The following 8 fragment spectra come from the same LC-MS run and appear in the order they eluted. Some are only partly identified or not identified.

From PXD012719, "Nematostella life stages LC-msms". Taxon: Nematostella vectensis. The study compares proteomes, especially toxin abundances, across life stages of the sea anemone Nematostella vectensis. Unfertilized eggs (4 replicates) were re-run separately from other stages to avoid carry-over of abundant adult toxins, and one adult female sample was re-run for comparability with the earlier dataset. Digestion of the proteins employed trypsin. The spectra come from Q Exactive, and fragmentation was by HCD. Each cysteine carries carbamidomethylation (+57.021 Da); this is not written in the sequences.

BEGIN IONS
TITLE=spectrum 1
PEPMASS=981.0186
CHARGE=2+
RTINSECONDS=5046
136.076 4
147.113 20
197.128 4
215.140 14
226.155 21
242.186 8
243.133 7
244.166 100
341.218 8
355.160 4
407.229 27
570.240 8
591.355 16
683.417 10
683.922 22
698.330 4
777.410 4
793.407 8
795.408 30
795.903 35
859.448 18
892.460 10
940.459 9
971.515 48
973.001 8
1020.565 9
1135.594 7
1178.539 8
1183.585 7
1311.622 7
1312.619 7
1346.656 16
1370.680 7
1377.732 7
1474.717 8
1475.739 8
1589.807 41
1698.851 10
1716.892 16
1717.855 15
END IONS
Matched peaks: y_1 147.113, y_2 244.166, y_3 407.229, y_5 591.355, y_7 793.407, y_9 1020.565, y_10 1135.594, y_12 1377.732, y_14 1589.807, y_14(2+) 795.408, y_15(2+) 859.448, b_2 243.133, b_8 940.459, b_14(2+) 777.410, b_15 1716.892, y_2-H2O 226.155, y_13-H2O 1474.717, y_13-NH3 1475.739, b_15-H2O 1698.851, a_2 215.140, precursor-H2O(2+) 971.515, internal LK 242.186, internal PDELD 570.240, Y immonium 136.076, y_14(2+) iso1 795.903
Suggested sequence: ELKPDELDKVSDALYPK with an M+1 precursor - 0.99
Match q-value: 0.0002; Taxon: Nematostella vectensis

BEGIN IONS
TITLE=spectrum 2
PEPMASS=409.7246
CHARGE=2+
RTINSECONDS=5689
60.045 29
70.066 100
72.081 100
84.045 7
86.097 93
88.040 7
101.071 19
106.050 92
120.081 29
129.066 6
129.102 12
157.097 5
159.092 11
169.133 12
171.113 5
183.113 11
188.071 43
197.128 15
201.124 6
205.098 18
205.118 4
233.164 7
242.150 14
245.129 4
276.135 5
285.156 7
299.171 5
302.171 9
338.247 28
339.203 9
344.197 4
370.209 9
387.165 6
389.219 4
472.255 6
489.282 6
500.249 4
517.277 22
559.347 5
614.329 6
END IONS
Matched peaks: y_1 106.050, y_2 205.118, y_3 302.171, b_2 129.066, b_3 242.150, b_4 370.209, b_5 517.277, b_6 614.329, y_1-H2O 88.040, b_5-NH3 500.249, a_2 101.071, a_5 489.282, internal PV-CO 169.133, internal GL 171.113, internal PV 197.128, internal FP 245.129, internal QF 276.135, internal GLQ 299.171, internal FPV 344.197, internal LQF 389.219, internal QFPV 472.255, S immonium 60.045, P immonium 70.066, V immonium 72.081, Q-NH3 immonium 84.045, L/I immonium 86.097, F immonium 120.081
Suggested sequence: AGLQFPVS - 0.99
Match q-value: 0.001; Taxon: Nematostella vectensis

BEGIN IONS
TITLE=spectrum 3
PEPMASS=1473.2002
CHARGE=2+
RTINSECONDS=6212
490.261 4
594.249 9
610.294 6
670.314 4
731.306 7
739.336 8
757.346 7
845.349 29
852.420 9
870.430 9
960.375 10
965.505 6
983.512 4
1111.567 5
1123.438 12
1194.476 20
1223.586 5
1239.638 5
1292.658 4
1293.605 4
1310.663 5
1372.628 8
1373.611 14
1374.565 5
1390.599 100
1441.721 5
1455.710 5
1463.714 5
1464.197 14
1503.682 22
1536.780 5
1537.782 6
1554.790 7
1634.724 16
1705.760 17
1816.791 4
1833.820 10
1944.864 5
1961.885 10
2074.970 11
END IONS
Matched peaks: y_4 594.249, y_5 731.306, y_6 845.349, y_7 960.375, y_8 1123.438, y_9 1194.476, y_11 1390.599, y_12 1503.682, y_13 1634.724, y_14 1705.760, y_15 1833.820, y_16 1961.885, y_17 2074.970, y_25(2+) 1372.628, b_9 757.346, b_10 870.430, b_11 983.512, b_12 1111.567, b_13 1239.638, b_14 1310.663, b_15 1441.721, b_16 1554.790, y_15-NH3 1816.791, y_16-NH3 1944.864, b_8-H2O 610.294, b_9-H2O 739.336, b_10-H2O 852.420, b_11-H2O 965.505, b_14-H2O 1292.658, b_16-H2O 1536.780, b_16-H2O iso1 1537.782
Suggested sequence: TVGGGQGAEILQQAMLPVAYDNHCMQR with an M+1 precursor - 0.99
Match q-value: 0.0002; Taxon: Nematostella vectensis

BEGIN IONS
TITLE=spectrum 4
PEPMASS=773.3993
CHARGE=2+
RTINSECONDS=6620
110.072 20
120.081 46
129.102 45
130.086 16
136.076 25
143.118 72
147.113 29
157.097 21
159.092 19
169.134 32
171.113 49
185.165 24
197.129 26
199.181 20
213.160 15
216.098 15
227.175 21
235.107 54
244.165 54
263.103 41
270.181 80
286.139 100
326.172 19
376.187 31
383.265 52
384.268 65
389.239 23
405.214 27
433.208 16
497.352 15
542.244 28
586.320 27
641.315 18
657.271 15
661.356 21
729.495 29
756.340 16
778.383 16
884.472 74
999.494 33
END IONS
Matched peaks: y_1 147.113, y_2 244.165, y_8 884.472, y_9 999.494, b_2 171.113, b_3 286.139, b_4 433.208, y_1-H2O 129.102, y_1-NH3 130.086, a_2 143.118, a_4 405.214, internal LDP 326.172, internal DFL 376.187, internal PIDTD 542.244, internal PIDTDV 641.315, F immonium 120.081
Suggested sequence: AVDFLDPIDTDVPK with an M+1 precursor - 0.99
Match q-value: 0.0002; Taxon: Nematostella vectensis

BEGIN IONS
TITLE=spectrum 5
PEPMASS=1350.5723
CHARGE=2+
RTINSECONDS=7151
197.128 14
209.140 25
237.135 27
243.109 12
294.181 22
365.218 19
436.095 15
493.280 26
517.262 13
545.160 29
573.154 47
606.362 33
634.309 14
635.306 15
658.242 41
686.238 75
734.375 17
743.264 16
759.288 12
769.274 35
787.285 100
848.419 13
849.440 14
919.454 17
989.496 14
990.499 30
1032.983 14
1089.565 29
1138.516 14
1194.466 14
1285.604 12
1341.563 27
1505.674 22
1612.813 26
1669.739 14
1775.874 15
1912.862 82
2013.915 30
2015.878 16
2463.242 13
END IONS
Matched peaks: y_2 294.181, y_3 365.218, y_5 493.280, y_6 606.362, y_8 849.440, y_10 1138.516, y_11 1285.604, y_13 1505.674, y_16 1912.862, y_17 2013.915, b_3 436.095, b_4 573.154, b_5 686.238, b_6 787.285, b_9 1194.466, b_6-H2O 769.274, a_4 545.160, a_5 658.242, a_6 759.288, precursor-NH3(2+) 1341.563
Suggested sequence: CDCHLTPFYGYFCEQDLGAAFK with an M+1 precursor - 0.99
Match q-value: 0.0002; Taxon: Nematostella vectensis

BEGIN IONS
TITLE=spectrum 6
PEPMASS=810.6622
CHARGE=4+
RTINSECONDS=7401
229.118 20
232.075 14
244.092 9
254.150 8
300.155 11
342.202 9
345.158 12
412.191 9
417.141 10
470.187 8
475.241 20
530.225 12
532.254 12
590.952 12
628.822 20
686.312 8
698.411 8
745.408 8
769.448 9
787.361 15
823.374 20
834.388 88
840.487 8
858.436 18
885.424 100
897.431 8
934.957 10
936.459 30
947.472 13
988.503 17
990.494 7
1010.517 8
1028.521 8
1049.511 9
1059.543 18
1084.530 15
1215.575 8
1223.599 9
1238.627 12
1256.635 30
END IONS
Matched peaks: y_3 475.241, y_6 834.388, y_7 947.472, y_8 1084.530, y_9 1215.575, y_12(2+) 787.361, y_14(2+) 885.424, y_15(2+) 934.957, b_10 1028.521, b_12 1256.635, b_12(2+) 628.822, b_5-H2O 470.187, b_9-H2O 897.431, b_10-H2O 1010.517, b_12-H2O 1238.627, internal ID 229.118, internal IDL 342.202, internal PVTEQM 686.312
Suggested sequence: ESAEAAKIDLLDLVPVTEQMHIPFDYHR with an M+2 precursor - 0.90
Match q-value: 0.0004; Taxon: Nematostella vectensis

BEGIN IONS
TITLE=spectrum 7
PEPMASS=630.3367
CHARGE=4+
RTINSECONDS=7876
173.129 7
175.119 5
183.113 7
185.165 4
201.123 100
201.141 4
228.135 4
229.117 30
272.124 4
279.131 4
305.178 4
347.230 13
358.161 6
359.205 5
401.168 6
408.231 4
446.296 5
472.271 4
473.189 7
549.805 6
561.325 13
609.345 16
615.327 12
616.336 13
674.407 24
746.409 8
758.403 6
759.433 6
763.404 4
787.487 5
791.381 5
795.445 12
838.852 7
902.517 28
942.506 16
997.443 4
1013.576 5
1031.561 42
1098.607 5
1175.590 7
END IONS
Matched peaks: y_1 175.119, y_3 359.205, y_5 609.345, y_5(2+) 305.178, y_7 795.445, y_8 942.506, y_10 1098.607, y_10(2+) 549.805, y_11(2+) 615.327, b_2 201.123, b_11 1175.590, y_4-NH3(2+) 228.135, b_2-H2O 183.113, a_2 173.129, internal DL 229.117
Suggested sequence: VTAIKDLDFGDIMGVFSVHLSPR with an M+1 precursor - 0.90
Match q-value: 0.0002

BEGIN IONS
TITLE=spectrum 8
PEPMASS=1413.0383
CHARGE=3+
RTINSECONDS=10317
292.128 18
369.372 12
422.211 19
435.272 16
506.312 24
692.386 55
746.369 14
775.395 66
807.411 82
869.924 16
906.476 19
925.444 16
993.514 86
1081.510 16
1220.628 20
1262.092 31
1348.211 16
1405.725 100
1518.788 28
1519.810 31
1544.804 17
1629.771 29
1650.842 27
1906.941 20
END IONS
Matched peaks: y_3 435.272, y_4 506.312, y_5 692.386, y_6 807.411, y_7 906.476, y_8 993.514, y_10 1220.628, y_12 1405.725, y_13 1518.788, y_17 1906.941, b_3 292.128, b_8 925.444, b_14 1629.771
Suggested sequence: GYALVEYETFKEAQSALEALNGAEMLGQNISVDWAFIR with an M+3 precursor - 0.75; alternatively GYALVEYETFKEAQSALEALN[Deamidated]GAEMLGQNISVDWAFIR with an M+2 precursor - 0.15
A deamidated peptide is hard to tell from a heavier isotope of the unmodified one.